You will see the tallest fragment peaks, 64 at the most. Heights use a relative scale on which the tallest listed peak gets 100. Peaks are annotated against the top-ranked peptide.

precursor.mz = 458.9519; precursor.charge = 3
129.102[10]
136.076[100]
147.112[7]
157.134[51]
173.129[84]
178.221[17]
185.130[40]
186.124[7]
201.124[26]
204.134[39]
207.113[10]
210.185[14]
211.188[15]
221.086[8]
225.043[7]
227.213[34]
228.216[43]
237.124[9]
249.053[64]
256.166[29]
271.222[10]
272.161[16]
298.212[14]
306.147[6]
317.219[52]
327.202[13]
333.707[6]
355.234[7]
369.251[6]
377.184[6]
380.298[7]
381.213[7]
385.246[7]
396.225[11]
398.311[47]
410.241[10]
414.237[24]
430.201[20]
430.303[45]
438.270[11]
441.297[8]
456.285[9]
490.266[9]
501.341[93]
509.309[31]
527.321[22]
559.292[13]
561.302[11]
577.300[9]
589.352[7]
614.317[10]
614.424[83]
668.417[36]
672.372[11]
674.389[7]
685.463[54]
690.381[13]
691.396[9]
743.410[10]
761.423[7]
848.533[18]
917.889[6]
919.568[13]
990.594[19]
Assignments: 147.112 (y1 +K), 204.134 (y2 +G), 317.219 (y3 +L), 430.303 (y4 +L), 501.341 (y5 +A), 614.424 (y6 +L), 685.463 (y7 +A), 848.533 (y8 +Y), 919.568 (y9 +A), 990.594 (y10 +A), 201.124 (b2 +TV), 272.161 (b3 +A), 385.246 (b4 +I), 456.285 (b5 +A), 527.321 (b6 +A), 690.381 (b7 +Y), 761.423 (b8 +A), 129.102 (y1-18), 186.124 (y2-18), 438.270 (b5-18), 509.309 (b6-18), 672.372 (b7-18), 743.410 (b8-18), 173.129 (a2), 157.134 (internal AI-28), 185.130 (internal AI), 256.166 (internal AIA), 298.212 (internal LAL), 306.147 (internal AAY), 327.202 (internal AIAA), 355.234 (internal VAIA), 369.251 (internal ALAL), 377.184 (internal AAYA), 136.076 (imm(Y))
Ranked matches:
#1 TVAIAAYALALLGK: 99%
Modified residues: none; Mass error: +4.1 ppm; Explained intensity: 66%; Bond coverage: 12 of 13; Protein's organism: Bos taurus; Measured neutral mass: 1373.834 Da

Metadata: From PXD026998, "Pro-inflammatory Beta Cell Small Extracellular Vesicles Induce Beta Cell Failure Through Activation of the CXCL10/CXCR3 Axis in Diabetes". Derived from Mus musculus. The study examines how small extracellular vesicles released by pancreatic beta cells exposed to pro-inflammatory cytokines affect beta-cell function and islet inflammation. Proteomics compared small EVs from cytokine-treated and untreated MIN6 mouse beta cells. Sample conditions: strain: MIN6; material: small extracellular vesicles from beta cells. enzyme=trypsin. Instrument = Orbitrap Fusion Lumos; fragmentation = HCD.